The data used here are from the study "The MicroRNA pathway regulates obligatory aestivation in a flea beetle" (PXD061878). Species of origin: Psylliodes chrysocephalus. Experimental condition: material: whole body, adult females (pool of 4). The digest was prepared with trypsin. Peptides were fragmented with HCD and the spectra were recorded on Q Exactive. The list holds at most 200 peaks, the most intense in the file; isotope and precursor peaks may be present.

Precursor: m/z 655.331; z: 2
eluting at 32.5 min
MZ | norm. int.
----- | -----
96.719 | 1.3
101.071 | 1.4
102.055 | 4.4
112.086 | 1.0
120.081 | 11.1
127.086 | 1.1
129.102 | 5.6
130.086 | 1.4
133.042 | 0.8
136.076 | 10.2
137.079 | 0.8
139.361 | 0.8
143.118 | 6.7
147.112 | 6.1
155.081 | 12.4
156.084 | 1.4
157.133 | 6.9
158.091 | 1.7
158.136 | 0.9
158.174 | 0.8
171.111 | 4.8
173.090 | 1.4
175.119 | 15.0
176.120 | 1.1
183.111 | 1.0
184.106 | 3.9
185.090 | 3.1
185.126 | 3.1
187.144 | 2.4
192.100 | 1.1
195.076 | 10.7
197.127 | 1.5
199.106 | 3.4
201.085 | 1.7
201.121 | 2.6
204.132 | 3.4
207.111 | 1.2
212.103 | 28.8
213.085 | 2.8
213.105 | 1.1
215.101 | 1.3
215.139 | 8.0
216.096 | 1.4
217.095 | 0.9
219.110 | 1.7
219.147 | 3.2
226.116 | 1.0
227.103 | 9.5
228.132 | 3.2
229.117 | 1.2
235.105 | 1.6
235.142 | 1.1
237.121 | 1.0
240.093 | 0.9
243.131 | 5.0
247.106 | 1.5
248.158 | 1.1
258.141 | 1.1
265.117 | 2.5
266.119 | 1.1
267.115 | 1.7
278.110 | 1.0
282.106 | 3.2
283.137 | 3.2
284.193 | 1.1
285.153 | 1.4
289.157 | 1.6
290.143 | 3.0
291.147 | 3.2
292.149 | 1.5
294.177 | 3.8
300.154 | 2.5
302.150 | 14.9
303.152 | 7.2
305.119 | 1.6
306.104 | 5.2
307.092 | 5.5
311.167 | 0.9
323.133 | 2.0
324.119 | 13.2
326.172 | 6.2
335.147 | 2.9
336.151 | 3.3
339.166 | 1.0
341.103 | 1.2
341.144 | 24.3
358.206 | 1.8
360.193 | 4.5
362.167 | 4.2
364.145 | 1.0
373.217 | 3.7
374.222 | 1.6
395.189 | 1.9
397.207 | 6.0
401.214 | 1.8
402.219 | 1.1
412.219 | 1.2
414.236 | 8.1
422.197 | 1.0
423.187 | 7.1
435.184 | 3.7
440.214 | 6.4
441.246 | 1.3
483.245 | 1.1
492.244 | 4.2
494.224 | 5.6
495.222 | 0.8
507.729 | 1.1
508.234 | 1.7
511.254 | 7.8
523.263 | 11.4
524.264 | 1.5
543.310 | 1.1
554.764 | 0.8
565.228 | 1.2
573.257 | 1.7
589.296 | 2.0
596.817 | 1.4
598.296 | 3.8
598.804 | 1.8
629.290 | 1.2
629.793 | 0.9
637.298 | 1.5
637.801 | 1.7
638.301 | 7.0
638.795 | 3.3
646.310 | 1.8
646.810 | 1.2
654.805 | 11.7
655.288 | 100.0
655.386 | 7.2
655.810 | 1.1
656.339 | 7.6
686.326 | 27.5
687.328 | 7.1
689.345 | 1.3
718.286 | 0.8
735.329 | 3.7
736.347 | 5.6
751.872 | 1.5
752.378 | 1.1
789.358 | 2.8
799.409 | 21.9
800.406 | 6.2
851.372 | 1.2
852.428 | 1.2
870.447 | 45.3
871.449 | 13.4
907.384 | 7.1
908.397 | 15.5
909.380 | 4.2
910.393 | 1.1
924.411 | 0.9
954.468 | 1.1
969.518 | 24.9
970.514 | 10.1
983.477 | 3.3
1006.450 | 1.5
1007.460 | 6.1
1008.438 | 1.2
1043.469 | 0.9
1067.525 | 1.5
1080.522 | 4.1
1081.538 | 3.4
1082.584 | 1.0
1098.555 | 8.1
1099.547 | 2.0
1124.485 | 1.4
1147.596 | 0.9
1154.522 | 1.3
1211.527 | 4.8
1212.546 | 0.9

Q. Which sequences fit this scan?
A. NPEVAIYYANR
Est. probability: 99%
Not ruled out: nothing close

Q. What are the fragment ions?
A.
y1+ +R	175.119
y4+ +YAN	523.263
y5+ +Y	686.326
y6+ +I	799.409
y7+ +A	870.447
y8+ +V	969.518
y9+ +E	1098.555
b2+ +NP	212.103
b3+ +E	341.144
b4+ +V	440.214
b5+ +A	511.254
y1-NH3+	158.091
b2-NH3+	195.076
b3-H2O+	323.133
b3-NH3+	324.119
b4-NH3+	423.187
b5-NH3+	494.224
a2+	184.106
a4+	412.219
VA-CO internal	143.118
VA internal	171.111
PE-CO internal	199.106
PE internal	227.103
EV internal	229.117
EVA internal	300.154
PEV internal	326.172
PEVA internal	397.207
Imm-E	102.055
Imm-R-NH3	112.086
Imm-Y	136.076
Imm-Y iso1	137.079
y1+ iso1	176.120
b2+ iso1	213.105
y4+ iso1	524.264
y5+ iso1	687.328
y6+ iso1	800.406
y7+ iso1	871.449
y8+ iso1	970.514

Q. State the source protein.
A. Serine/threonine-protein phosphatase 5 (PSYICH_LOCUS11045, A0A9P0D7Q7), residues 49 to 59.